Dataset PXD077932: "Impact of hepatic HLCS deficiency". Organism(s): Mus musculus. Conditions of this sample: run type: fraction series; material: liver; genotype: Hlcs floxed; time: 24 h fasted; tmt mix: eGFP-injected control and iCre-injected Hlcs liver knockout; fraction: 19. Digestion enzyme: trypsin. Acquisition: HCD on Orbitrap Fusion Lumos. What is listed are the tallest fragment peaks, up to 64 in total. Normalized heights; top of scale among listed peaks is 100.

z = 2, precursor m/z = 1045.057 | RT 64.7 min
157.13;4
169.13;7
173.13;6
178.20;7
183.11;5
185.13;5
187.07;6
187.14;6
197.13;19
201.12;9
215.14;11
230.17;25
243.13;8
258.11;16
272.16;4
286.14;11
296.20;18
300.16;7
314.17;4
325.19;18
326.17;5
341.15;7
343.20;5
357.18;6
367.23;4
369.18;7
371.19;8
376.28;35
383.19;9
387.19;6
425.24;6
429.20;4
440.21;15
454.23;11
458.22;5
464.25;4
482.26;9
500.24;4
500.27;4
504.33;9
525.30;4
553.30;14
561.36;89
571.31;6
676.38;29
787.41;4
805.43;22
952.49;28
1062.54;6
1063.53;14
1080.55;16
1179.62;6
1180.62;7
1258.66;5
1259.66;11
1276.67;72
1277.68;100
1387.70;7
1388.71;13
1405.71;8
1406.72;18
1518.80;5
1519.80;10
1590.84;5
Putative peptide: LTVADALEPVQFEDGQK[TMT6plex]
Reliability: very high, 99%
Other contenders: n/a
Chemical formula: C90[13C]4H150N21[15N]O31 | Explained intensity: 85% | Bonds covered: 13 of 16 | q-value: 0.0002 | Source protein: cAMP-dependent protein kinase type I-alpha regulatory subunit (Prkar1a, Q9DBC7) | Taxon: Mus musculus | Neutral mass: 2088.099 Da | Stretches of unproven order: L1-T2, V3-D5
Peaks accounted for: 1277.68 y9 13C, 561.36 y3, 1276.67 y9, 376.28 y1, 676.38 y4, 952.49 y6, 230.17 whole tag, 805.43 y5, 197.13 b2-H2O, 325.19 int(PVQ), 296.20 b3-H2O, 1080.55 y7, 258.11 int(ADA), 1063.53 y7-NH3, 553.30 b6-H2O, 454.23 int(EPVQ), 286.14 int(VAD), 1259.66 y9-NH3, 215.14 b2, 482.26 b5-H2O, 504.33 y2, 201.12 int(TV), 1405.71 y10, 243.13 int(LE), 371.19 int(ADAL), 300.16 int(DAL), 1180.62 y8 13C, 1387.70 y10-H2O, 187.14 a2, 173.13 int(TV-CO), 1062.54 y7-H2O, 571.31 b6, 387.19 int(TVAD), 357.18 int(VADA), 187.07 int(AD), 1179.62 y8, 185.13 int(AL), 183.11 int(TV-H2O), 1258.66 y9-H2O, 326.17 int(EPV), 1518.80 y11, 157.13 int(AL-CO), 500.27 b5, 314.17 int(ALE), 429.20 int(DALE), 367.23 b4-H2O, 787.41 y5-H2O, 272.16 int(TVA)